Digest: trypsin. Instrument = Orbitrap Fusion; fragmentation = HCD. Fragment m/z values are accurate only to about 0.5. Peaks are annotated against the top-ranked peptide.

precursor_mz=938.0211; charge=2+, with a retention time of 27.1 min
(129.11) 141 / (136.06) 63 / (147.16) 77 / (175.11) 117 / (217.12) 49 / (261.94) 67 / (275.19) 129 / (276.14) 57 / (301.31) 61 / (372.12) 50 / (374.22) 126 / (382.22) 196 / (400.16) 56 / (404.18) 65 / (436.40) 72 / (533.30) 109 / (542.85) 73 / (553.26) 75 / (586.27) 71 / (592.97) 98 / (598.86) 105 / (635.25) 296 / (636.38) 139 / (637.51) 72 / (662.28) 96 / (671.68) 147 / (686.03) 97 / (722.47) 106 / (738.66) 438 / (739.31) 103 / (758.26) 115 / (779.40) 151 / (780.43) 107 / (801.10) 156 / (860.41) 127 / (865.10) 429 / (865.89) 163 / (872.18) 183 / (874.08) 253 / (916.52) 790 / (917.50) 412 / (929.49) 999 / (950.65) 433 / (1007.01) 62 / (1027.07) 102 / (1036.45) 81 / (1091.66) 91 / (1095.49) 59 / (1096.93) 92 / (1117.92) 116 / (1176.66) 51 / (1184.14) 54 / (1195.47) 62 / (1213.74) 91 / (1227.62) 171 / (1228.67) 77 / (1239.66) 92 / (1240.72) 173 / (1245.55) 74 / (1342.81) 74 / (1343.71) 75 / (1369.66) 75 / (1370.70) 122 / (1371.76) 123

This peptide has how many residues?
16 residues.

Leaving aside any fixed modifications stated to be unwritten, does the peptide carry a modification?
None to report.

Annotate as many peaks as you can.
y1 +K: 147.16
y2 +K: 275.19
y3 +E: 404.18
y4 +E: 533.30
y5 +E: 662.28
b5: 553.26
b7 +LL: 779.40
b8 +H: 916.52
b11 +PSL: 1213.74
b12 +E: 1342.81
b14(2+) +EE: 801.10
b15(2+) +K: 865.10
y1-H2O: 129.11
y6-NH3: 758.26
precursor-H2O(2+): 929.49
b8 iso1: 917.50
b12 iso1: 1343.71

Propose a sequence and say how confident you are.
PLARDLLHPSLEEEKK
Confidence in the match: 0.99
Runners-up: none

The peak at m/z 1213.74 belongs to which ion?
m/z 1213.74 is labelled b11, which refers to the first 11 residues (PLARDLLHPSL), charge 1+.